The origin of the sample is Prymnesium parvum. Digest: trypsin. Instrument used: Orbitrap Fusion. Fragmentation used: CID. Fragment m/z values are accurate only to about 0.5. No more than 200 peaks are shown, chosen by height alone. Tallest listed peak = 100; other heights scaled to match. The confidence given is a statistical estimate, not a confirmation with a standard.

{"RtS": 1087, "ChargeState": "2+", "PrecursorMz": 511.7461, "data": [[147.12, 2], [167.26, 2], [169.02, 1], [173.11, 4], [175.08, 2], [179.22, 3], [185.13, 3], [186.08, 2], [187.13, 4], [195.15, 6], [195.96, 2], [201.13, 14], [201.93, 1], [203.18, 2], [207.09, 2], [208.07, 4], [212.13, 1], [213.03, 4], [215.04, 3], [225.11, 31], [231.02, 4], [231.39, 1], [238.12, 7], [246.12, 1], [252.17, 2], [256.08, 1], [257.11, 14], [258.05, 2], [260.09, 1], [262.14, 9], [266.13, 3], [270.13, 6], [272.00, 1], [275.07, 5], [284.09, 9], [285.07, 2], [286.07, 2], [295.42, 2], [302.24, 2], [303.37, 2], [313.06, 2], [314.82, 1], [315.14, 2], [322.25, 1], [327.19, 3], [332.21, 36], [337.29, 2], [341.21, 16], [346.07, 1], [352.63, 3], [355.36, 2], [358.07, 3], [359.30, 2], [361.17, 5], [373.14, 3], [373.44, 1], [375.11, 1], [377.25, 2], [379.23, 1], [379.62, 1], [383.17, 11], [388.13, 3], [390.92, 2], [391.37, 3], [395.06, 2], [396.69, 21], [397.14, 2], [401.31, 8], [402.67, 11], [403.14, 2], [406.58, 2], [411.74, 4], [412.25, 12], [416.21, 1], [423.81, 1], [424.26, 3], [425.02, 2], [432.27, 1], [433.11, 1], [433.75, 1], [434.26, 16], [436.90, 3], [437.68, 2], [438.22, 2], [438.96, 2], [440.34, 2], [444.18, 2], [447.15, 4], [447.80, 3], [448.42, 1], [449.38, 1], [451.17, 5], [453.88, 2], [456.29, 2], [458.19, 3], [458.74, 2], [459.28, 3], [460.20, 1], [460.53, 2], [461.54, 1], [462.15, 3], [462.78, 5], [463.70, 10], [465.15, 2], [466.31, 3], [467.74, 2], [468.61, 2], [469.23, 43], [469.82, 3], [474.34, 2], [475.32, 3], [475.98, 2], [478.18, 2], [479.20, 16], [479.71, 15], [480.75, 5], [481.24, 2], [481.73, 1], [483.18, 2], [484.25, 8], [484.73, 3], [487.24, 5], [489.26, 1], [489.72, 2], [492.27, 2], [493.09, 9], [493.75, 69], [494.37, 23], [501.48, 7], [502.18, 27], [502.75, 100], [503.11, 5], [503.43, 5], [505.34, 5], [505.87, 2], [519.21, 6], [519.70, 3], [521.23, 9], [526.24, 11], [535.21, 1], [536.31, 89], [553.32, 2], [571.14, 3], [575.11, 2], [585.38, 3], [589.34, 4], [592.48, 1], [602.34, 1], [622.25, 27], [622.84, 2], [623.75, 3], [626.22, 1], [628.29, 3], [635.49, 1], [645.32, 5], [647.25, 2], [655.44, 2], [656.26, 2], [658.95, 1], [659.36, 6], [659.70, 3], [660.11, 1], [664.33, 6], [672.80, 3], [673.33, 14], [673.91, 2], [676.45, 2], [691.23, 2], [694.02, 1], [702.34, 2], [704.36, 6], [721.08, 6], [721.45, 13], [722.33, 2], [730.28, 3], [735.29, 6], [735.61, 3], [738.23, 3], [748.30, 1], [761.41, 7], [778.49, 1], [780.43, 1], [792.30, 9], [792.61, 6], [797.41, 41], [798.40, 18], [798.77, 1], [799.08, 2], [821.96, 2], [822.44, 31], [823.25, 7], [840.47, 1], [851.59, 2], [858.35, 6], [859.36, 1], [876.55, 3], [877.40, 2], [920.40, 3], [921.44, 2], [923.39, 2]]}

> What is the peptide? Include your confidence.
1. ETAGQGFGQK: confident, 99%

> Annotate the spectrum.
502.75 (p-H2O++), 536.31 (y_5), 469.23 (b_5-H2O), 332.21 (y_3), 396.69 (y_8++), 341.21 (b_4-H2O), 479.20 (y_4), 673.33 (b_7-H2O), 257.11 (y_2-H2O), 721.45 (y_7), 526.24 (b_6-H2O), 792.30 (y_8), 284.09 (b_3-H2O), 664.33 (y_6), 487.24 (b_5), 213.03 (b_2-H2O), 203.18 (a_2), 722.33 (y_7 isotope), 302.24 (b_3)

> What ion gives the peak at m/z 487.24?
Peak m/z 487.24 -> b_5: the first 5 residues (ETAGQ), charge 1+.